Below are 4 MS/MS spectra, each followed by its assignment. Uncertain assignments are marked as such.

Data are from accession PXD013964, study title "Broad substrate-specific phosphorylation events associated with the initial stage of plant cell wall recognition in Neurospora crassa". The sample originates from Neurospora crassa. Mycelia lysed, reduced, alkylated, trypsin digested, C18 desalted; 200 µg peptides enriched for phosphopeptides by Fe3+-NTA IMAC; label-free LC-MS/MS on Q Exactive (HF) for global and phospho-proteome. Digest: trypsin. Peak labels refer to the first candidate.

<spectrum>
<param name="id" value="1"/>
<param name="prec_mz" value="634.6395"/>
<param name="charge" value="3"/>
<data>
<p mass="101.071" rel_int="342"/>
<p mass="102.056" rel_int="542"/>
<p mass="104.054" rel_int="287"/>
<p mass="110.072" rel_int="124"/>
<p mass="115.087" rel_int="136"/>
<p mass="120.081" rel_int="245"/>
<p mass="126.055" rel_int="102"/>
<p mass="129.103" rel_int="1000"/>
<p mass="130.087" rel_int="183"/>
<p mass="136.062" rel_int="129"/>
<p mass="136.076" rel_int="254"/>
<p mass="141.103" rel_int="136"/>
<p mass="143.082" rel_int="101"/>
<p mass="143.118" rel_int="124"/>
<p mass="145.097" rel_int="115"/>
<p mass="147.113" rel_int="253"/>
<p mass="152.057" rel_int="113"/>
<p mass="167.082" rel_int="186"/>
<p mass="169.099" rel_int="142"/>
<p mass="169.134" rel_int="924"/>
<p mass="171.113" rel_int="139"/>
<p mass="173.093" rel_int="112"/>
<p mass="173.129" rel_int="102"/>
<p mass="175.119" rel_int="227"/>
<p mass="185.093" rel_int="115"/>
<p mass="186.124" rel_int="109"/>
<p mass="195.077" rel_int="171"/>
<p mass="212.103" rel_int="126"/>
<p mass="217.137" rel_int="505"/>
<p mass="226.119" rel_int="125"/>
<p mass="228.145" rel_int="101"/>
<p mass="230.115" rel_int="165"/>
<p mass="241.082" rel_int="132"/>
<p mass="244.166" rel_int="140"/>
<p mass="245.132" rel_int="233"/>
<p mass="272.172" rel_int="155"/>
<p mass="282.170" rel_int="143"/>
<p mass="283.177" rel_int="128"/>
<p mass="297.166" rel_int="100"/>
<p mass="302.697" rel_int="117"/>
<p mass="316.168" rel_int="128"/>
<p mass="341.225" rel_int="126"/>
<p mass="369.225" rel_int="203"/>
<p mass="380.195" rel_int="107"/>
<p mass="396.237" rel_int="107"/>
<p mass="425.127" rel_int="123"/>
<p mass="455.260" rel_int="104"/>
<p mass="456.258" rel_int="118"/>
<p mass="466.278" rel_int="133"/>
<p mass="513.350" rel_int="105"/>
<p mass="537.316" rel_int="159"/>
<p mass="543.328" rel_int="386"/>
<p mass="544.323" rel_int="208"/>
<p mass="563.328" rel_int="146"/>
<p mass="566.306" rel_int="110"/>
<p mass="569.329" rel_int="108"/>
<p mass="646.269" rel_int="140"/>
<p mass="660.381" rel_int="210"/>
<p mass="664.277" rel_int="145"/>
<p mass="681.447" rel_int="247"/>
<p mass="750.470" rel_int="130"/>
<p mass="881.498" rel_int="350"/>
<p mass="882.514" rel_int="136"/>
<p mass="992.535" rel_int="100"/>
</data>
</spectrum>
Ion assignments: 147.113 -> y1+ | 244.166 -> y2+ | 513.350 -> y4+ | 681.447 -> y6+ | 341.225 -> y6++ | 228.145 -> b2+ | 129.103 -> y1-H2O+ | 130.087 -> y1-NH3+ | 750.470 -> y7-H3PO4+ | 881.498 -> y8-H3PO4+ | 297.166 -> b3-H3PO4+ | 396.237 -> b4-H3PO4+ | 664.277 -> b6-H2O+ | 101.071 -> imm. Q | 104.054 -> imm. M
Putative peptide: RAS(+79.97)VTSIQMS(+79.97)PALRPK
Reliability: medium
Next best: RASVT(+79.97)SIQMS(+79.97)PALRPK, very low; RASVTS(+79.97)IQMS(+79.97)PALRPK, very low

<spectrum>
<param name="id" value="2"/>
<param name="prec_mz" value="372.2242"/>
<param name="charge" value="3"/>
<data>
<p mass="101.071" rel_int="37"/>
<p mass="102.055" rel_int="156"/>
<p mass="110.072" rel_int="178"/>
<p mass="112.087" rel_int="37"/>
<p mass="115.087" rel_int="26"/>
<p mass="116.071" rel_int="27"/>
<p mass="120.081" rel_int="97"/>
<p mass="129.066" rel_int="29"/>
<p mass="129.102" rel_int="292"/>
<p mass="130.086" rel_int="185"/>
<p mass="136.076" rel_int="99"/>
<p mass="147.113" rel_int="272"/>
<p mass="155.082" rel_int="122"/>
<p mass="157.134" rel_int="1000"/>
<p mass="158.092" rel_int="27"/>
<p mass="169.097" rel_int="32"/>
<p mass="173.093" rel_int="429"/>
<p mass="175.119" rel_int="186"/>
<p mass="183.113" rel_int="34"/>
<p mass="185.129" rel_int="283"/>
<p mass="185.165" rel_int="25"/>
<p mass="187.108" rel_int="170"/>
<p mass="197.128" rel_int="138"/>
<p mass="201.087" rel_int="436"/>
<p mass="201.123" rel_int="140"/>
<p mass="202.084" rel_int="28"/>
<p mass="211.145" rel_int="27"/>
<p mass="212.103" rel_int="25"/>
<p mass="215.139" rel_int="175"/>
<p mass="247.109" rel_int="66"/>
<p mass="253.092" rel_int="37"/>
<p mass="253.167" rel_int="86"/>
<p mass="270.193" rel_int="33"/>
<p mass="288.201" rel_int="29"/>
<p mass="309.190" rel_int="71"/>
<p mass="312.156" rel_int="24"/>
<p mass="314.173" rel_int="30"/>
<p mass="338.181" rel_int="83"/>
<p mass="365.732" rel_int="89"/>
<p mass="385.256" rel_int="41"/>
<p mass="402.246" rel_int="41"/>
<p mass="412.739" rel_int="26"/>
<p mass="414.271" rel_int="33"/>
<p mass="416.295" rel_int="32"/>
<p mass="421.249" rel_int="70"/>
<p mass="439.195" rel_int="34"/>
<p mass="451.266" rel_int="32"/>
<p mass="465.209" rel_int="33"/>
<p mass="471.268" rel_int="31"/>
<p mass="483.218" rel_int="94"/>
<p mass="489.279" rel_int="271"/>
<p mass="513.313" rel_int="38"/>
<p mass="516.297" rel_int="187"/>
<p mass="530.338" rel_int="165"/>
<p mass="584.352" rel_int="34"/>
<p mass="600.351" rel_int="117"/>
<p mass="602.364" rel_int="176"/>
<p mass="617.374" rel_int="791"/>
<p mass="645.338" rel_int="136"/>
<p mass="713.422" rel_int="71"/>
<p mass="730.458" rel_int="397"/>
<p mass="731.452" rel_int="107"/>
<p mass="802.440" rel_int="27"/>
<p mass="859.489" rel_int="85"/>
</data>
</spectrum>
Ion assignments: 147.113 -> y1+ | 416.295 -> y3+ | 530.338 -> y4+ | 617.374 -> y5+ | 309.190 -> y5++ | 730.458 -> y6+ | 365.732 -> y6++ | 859.489 -> y7+ | 185.129 -> b2+ | 129.102 -> y1-H2O+ | 130.086 -> y1-NH3+ | 513.313 -> y4-NH3+ | 600.351 -> y5-NH3+ | 713.422 -> y6-NH3+ | 421.249 -> y7-H2O++ | 157.134 -> a2+ | 173.093 -> internal AE-CO | 183.113 -> internal IS-H2O | 201.087 -> internal AE | 201.123 -> internal IS | 202.084 -> internal SN | 270.193 -> internal LR | 314.173 -> internal LAE | 471.268 -> internal SNLR | 102.055 -> imm. E | 112.087 -> imm. R-NH3
Putative peptide: ALAEISNLRK
Reliability: high
Next best: n/a
Modified residues: none
Intensity explained: 64%

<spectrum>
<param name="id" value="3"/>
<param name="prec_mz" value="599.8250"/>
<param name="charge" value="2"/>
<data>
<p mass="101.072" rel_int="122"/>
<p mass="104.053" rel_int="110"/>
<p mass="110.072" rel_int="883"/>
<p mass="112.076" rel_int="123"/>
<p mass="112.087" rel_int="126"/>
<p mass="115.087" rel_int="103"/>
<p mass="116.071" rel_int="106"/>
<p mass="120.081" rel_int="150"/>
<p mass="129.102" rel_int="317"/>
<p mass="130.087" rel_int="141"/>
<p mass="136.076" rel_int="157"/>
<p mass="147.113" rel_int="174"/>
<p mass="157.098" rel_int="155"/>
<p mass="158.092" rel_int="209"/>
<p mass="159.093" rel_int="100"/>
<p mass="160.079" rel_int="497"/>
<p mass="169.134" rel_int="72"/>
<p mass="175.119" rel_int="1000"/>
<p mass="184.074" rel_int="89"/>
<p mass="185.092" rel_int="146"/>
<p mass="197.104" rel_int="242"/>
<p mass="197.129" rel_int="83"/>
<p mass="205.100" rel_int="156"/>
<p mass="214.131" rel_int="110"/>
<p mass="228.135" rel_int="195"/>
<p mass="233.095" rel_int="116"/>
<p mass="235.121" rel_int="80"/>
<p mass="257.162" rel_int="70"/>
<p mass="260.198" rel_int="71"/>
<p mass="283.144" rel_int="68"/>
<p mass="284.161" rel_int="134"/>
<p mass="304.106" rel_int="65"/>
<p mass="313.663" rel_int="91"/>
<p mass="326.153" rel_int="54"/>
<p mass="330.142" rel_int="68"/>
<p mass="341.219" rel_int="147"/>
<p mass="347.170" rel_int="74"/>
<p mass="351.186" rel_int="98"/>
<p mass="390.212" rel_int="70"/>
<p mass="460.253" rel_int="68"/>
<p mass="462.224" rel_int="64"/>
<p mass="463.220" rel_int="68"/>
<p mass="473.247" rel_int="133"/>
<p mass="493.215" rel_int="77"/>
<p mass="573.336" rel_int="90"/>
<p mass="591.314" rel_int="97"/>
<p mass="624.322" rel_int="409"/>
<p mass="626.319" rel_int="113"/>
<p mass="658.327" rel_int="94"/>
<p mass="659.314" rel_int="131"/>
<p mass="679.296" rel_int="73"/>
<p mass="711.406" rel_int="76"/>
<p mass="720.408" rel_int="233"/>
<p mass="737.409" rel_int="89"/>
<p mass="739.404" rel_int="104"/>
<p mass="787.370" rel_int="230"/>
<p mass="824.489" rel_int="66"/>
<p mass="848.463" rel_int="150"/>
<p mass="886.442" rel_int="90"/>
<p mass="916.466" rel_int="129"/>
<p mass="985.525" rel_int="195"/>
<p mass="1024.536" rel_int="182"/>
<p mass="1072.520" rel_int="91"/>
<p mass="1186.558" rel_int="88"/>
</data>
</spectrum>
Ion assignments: 175.119 -> y1+ | 347.170 -> y3+ | 460.253 -> y4+ | 573.336 -> y5+ | 720.408 -> y6+ | 848.463 -> y7+ | 985.525 -> y8+ | 214.131 -> b2+ | 351.186 -> b3+ | 626.319 -> b5+ | 313.663 -> b5++ | 739.404 -> b6+ | 1024.536 -> b9+ | 158.092 -> y1-NH3+ | 330.142 -> y3-NH3+ | 197.104 -> b2-NH3+ | 462.224 -> b4-NH3+ | 711.406 -> a6+ | 591.314 -> precursor-NH3++ | 101.072 -> imm. Q | 110.072 -> imm. H | 112.087 -> imm. R-NH3 | 120.081 -> imm. F
Putative peptide: GRHQFIIGDR
Reliability: high
Next best: n/a
Modified residues: none
Intensity explained: 46%

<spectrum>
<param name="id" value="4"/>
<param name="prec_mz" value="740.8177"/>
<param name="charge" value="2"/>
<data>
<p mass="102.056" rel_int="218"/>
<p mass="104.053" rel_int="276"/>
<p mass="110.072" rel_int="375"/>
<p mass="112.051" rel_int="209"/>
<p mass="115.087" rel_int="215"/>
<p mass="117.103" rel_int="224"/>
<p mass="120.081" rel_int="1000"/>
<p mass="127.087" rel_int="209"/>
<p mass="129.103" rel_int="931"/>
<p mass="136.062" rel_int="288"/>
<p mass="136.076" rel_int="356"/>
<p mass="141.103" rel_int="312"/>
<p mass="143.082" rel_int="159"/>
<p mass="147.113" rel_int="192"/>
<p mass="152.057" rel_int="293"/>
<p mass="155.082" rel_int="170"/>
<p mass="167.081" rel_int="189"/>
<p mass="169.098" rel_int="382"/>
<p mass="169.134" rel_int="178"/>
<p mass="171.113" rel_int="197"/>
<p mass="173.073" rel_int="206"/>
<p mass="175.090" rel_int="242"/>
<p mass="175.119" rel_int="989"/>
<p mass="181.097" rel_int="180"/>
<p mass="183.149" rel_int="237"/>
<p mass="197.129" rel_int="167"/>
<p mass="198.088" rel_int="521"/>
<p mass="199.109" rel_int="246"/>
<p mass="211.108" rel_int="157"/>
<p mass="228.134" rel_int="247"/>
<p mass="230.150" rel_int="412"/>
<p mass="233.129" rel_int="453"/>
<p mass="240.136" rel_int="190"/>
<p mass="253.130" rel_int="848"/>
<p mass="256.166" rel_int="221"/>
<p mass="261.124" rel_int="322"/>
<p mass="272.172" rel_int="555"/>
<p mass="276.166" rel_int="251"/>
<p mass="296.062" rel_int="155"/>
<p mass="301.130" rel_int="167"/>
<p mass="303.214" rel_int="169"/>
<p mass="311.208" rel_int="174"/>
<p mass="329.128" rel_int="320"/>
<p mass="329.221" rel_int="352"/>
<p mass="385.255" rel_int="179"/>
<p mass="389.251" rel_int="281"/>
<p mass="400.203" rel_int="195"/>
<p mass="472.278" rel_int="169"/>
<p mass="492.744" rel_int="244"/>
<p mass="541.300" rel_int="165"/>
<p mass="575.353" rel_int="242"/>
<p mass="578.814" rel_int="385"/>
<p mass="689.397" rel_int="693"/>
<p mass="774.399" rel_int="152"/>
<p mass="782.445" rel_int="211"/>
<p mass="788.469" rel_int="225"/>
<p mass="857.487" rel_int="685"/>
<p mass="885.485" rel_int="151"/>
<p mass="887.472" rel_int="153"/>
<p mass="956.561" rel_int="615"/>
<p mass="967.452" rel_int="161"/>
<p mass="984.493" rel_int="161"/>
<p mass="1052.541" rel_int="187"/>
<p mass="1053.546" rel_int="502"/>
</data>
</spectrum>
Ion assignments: 175.119 -> y1+ | 276.166 -> y2+ | 389.251 -> y3+ | 575.353 -> y5+ | 689.397 -> y6+ | 788.469 -> y7+ | 296.062 -> b3+ | 857.487 -> y8-H3PO4+ | 956.561 -> y9-H3PO4+ | 198.088 -> b3-H3PO4+ | 329.128 -> b4-H3PO4+ | 104.053 -> imm. M
Putative peptide: AGS(+79.97)MVS(+79.97)VNSVLTR
Reliability: high
Next best: n/a
Modified residues: phosphorylation on S3 and phosphorylation on S6
Intensity explained: 26%